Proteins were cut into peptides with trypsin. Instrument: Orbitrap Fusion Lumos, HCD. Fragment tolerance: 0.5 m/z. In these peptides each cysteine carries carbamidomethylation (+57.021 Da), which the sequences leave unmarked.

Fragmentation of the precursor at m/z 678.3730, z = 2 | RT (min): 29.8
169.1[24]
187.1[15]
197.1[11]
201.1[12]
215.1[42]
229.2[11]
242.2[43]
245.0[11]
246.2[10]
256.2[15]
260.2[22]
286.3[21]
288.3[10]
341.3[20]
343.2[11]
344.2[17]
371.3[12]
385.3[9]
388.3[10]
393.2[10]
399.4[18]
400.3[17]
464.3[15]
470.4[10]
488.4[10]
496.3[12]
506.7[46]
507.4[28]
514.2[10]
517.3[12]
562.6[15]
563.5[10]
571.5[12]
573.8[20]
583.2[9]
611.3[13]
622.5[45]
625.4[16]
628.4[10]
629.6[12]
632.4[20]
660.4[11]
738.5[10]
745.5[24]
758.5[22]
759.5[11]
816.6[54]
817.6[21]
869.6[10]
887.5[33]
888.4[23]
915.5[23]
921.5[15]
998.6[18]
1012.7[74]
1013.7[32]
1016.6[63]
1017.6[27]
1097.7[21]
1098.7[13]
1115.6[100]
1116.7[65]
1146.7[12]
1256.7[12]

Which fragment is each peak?
y3 +IKK at 388.3 | y4 +E at 517.3 | y5 +D at 632.4 | y6 +I at 745.5 | y7 +A at 816.6 | y8 +V at 915.5 | y9 +P at 1012.7 | y9^2 at 506.7 | y10^2 +E at 571.5 | y11 +D at 1256.7 | b2 +VD at 215.1 | b3 +E at 344.2 | b6 +PVA at 611.3 | y3-NH3 at 371.3 | b2-H2O at 197.1 | a2 at 187.1 | y7 13C at 817.6 | y9 13C at 1013.7

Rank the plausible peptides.
VDEPVAIDEIKK (near certain, 98%)

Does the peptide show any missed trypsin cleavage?
The sequence shows 1: after K11.

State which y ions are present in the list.
y3, y4, y5, y6, y7, y8, y9, y10 and y11.

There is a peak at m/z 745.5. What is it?
m/z 745.5: y6, the last 6 residues (IDEIKK), charge 1+.